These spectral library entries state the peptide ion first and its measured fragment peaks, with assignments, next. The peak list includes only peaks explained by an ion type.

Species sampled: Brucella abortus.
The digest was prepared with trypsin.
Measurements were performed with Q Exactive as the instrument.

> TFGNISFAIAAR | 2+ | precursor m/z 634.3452
120.081 (15) <imm(F)>
158.095 (2) <y1-NH3>
172.072 (5) <int(GN)>
175.119 (12) <y1>
221.129 (95) <a2>
246.155 (2) <y2>
249.121 (24) <b2>
288.133 (2) <b3-H2O>
300.165 (5) <y3-NH3>
306.146 (10) <b3>
317.192 (9) <y3>
319.140 (7) <int(FGN)>
392.195 (4) <a4>
403.163 (5) <b4-NH3>
420.189 (10) <b4>
430.275 (7) <y4>
501.315 (13) <y5>
505.274 (2) <a5>
516.248 (2) <b5-NH3>
533.269 (6) <b5>
648.384 (26) <y6>
735.416 (100) <y7>
848.501 (24) <y8>
962.540 (16) <y9>
1002.539 (10) <y10-NH3>
1019.566 (98) <y10>
1166.626 (2) <y11>
Posterior probability: 99%